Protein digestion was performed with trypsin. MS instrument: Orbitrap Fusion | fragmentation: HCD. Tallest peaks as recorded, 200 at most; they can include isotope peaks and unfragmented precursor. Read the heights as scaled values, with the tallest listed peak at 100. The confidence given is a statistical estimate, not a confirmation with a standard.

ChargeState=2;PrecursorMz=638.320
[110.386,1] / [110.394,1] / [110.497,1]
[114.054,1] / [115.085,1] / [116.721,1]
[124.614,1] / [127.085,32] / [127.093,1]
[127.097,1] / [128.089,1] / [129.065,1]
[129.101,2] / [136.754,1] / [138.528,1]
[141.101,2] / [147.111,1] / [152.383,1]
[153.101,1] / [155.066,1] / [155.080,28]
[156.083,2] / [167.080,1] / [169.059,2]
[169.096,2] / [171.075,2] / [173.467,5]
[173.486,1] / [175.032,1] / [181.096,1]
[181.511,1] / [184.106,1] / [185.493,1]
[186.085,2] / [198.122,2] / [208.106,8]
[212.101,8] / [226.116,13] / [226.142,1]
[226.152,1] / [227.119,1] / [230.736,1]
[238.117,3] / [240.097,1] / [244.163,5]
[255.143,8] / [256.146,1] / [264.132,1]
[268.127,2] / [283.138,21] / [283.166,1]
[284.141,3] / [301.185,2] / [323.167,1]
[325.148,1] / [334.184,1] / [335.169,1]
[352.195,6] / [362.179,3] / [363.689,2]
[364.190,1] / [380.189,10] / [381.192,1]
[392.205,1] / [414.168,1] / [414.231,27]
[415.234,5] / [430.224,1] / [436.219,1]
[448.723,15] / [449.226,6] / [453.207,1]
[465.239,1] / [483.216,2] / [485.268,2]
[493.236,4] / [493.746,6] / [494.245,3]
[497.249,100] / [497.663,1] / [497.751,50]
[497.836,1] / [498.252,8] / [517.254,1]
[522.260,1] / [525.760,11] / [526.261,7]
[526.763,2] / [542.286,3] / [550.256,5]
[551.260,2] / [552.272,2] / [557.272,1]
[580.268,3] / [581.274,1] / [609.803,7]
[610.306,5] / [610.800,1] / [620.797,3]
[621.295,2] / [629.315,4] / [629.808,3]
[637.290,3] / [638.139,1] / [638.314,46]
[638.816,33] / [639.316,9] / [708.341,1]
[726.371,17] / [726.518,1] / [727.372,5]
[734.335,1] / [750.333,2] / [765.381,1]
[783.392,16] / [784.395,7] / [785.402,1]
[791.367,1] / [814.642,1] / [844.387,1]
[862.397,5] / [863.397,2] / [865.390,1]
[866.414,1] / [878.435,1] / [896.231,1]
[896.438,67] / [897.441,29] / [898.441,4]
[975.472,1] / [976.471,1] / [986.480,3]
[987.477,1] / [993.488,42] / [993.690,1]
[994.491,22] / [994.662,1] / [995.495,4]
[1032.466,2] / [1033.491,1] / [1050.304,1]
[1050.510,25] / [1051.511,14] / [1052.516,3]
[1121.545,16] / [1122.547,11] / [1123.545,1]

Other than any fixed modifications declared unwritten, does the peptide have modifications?
Yes: oxidation on P6 and oxidation on P12.

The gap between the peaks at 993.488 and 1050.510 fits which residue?
A difference of 57.022 is observed; it matches glycine (G), residue mass 57.021.

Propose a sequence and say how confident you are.
- GPAGPP[+15.9949]GPSGAP[+15.9949]GPK - high, 90%

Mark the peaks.
a2+ 127.085, a2+ 13C 128.089, int AG 129.065, y1-H2O+ 129.101, int PA-CO 141.101, y1+ 147.111, b2+ 155.080, b2+ 13C 156.083, int PA 169.096, int P[+15.9949]G 171.075, a3+ 198.122, b3-H2O+ 208.106, b3+ 226.116, y2-H2O+ 226.152, b3+ 13C 227.119, y2+ 244.163, a4+ 255.143, a4+ 13C 256.146, int GPP[+15.9949] 268.127, b4+ 283.138, b4+ 13C 284.141, y3+ 301.185, int PAGP 323.167, int GPP[+15.9949]G 325.148, a5+ 352.195, b5-H2O+ 362.179, y8++ 363.689, y8++ 13C 364.190, b5+ 380.189, b5+ 13C 381.192, y4+ 414.231, y4+ 13C 415.234, y10++ 448.723, y10++ 13C 449.226, a6+ 465.239, int P[+15.9949]GPSGA 483.216, y5+ 485.268, b6+ 493.236, y11++ 497.249, y11++ 13C 497.751, y11++ 13C2 498.252, a7+ 522.260, y12++ 525.760, y12++ 13C 526.261, y12++ 13C2 526.763, y6+ 542.286, b7+ 550.256, b7+ 13C 551.260, y13-H2O++ 552.272, y14++ 609.803, y14++ 13C 610.306, y7+ 629.315, p++ 638.314, p++ 13C 638.816, p++ 13C2 639.316, y8+ 726.371, y8+ 13C 727.372, b9+ 734.335, y9-H2O+ 765.381, y9+ 783.392, y9+ 13C 784.395, y9+ 13C2 785.402, b10+ 791.367, b11-H2O+ 844.387, b11+ 862.397, b11+ 13C 863.397, y10-H2O+ 878.435, y10+ 896.438, y10+ 13C 897.441, y10+ 13C2 898.441, y11-H2O+ 975.472, y11-H2O+ 13C 976.471, y11+ 993.488, y11+ 13C 994.491, y11+ 13C2 995.495, b13+ 1032.466, y12-NH3+ 1033.491, y12+ 1050.510, y12+ 13C 1051.511, y12+ 13C2 1052.516, y13+ 1121.545, y13+ 13C 1122.547, y13+ 13C2 1123.545